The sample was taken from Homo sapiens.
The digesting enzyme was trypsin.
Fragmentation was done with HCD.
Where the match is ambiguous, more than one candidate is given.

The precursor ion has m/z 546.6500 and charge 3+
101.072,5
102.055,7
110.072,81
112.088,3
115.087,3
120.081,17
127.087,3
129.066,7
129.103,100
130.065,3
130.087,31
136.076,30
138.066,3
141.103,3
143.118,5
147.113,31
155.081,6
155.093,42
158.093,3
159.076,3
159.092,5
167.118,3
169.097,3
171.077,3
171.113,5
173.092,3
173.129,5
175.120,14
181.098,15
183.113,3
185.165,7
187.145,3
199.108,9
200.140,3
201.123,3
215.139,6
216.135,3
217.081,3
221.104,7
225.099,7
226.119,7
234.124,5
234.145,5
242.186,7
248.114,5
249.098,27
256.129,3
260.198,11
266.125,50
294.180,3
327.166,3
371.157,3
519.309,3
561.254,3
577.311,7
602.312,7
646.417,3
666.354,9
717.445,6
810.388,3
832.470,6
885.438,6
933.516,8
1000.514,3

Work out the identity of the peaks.
- Imm-Q, 101.072
- Imm-H, 110.072
- y1-H2O+, 129.103
- y1-NH3+, 130.087
- y1+, 147.113
- y3++, 187.145
- y2-H2O+, 242.186
- b2-H2O+, 248.114
- b2-NH3+, 249.098
- y2+, 260.198
- b2+, 266.125
- int. QPT, 327.166
- b5+, 577.311
- y6+, 646.417
- y7+, 717.445
- y8+, 832.470
- y9+, 933.516

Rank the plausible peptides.
HQPTLKTDATTAIIK
How sure: probable, 90%

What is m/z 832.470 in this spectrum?
m/z: 832.470 | Ion: y8+ | Description: the last 8 residues (DATTAIIK), charge 1+

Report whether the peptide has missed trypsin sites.
Total missed: 1 (after K6).

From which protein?
E3 ubiquitin-protein ligase HUWE1 (HUWE1, Q7Z6Z7), residues 669 to 683.

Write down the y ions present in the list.
y1, y2, y3, y6, y7, y8 and y9.